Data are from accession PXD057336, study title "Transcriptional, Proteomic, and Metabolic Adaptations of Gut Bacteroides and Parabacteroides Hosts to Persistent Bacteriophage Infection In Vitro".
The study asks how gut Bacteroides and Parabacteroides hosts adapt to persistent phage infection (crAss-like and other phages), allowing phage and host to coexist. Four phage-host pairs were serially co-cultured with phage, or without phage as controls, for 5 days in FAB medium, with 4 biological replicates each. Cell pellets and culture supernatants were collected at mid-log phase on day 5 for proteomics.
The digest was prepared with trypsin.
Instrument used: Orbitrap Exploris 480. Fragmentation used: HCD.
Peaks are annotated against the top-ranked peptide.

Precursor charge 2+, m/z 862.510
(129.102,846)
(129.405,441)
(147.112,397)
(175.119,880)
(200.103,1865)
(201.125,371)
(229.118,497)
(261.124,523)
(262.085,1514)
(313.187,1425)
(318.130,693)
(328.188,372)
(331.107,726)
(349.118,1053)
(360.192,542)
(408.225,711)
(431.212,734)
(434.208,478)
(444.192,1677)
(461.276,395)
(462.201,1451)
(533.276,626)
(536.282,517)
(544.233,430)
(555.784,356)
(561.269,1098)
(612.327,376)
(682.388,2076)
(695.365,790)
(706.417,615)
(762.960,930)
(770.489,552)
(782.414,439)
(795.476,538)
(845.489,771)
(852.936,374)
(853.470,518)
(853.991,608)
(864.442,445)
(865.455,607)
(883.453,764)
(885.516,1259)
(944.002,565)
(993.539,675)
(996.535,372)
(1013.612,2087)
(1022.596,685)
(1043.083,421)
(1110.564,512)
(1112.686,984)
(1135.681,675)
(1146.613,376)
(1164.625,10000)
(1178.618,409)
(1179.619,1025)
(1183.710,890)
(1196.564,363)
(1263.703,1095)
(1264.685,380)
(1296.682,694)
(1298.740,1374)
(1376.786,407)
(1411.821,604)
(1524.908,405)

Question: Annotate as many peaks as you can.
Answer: 175.119 = y1, 770.489 = y7, 885.516 = y8, 1013.612 = y9, 1112.686 = y10, 1183.710 = y11, 1298.740 = y12, 1411.821 = y13, 706.417 = y13++, 1524.908 = y14, 762.960 = y14++, 200.103 = b2, 313.187 = b3, 612.327 = b6, 853.991 = prec-NH3++

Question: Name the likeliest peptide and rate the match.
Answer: AQLLDAVKDANAIIIR - 0.99
Likely interfering peptide: TTDLINTVAVAAGSNFK [z=2] - 147.112 = y1, 318.130 = b3, 408.225 = y3, 431.212 = b4, 1178.618 = y12